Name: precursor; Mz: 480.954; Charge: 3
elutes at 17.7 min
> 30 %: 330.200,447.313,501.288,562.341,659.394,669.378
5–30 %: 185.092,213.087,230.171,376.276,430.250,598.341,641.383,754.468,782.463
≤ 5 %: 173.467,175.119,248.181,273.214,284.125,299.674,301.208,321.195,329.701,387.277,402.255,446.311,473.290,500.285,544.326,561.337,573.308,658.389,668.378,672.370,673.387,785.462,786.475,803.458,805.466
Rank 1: [TMT6plex]-AEAPAIPDAK[TMT6plex] [0.99]
Explained intensity: 93%; Source protein: Uncharacterized protein (CHLRE_12g534050v5, A0A2K3D506); Protein positions: 8-17; Observed mass: 1439.840 Da; Residues whose order the peaks leave open: none
Assigned peaks:
669.378: b5
659.394: y4
562.341: y3
447.313: y2
501.288: b3
330.200: y4++
641.383: y4-H2O
782.463: b6
598.341: b4
376.276: y1
430.250: b2
754.468: y5-H2O
213.087: internal-PD
230.171: tag ion
185.092: internal-PD-CO
473.290: a3
301.208: b1
321.195: y4-H2O++
544.326: y3-H2O
402.255: a2
284.125: internal-PDA
273.214: a1

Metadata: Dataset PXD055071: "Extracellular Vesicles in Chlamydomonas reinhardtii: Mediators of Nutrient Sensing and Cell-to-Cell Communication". The sample was taken from Chlamydomonas reinhardtii. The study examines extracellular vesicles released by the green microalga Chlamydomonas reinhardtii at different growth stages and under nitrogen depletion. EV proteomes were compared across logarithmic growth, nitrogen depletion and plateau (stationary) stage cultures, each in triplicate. Conditions of this sample: material: extracellular vesicles from culture medium. The proteins underwent trypsin digestion. How were the spectra acquired? On Orbitrap Fusion, using HCD.